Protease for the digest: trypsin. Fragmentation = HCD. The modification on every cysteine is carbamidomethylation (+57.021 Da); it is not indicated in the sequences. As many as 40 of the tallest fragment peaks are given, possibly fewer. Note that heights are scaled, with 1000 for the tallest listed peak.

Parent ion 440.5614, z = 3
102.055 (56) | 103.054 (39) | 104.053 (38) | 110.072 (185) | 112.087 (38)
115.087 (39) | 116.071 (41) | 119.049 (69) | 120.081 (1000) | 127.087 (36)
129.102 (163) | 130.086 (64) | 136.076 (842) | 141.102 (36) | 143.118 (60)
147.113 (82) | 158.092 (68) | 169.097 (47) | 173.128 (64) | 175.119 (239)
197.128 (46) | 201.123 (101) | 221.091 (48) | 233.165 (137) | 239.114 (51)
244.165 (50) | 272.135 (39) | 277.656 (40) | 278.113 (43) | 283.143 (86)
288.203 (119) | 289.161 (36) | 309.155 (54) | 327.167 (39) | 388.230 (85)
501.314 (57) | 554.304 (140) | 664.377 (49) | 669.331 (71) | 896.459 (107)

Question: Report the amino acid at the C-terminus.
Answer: Arginine (R).

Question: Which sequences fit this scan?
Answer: {"IFYGGLDHELR": "firm, 98%"}

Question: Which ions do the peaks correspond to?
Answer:
m/z 102.06: imm E
m/z 110.07: imm H
m/z 112.09: imm R-17
m/z 120.08: imm F
m/z 136.08: imm Y
m/z 158.09: y1-17
m/z 175.12: y1
m/z 221.09: int YG
m/z 233.17: a2
m/z 277.66: y4(2+)
m/z 278.11: int YGG
m/z 288.20: y2
m/z 554.30: y4
m/z 669.33: y5
m/z 896.46: y8

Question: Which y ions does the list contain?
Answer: y1, y2, y4, y5 and y8.

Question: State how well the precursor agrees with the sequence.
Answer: The m/z calculates to 440.5629, so the error is -3.5 ppm.

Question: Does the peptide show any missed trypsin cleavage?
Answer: None were missed.

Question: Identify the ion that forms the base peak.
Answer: Ion: imm F. m/z: 120.081. Corresponds to the immonium ion of phenylalanine.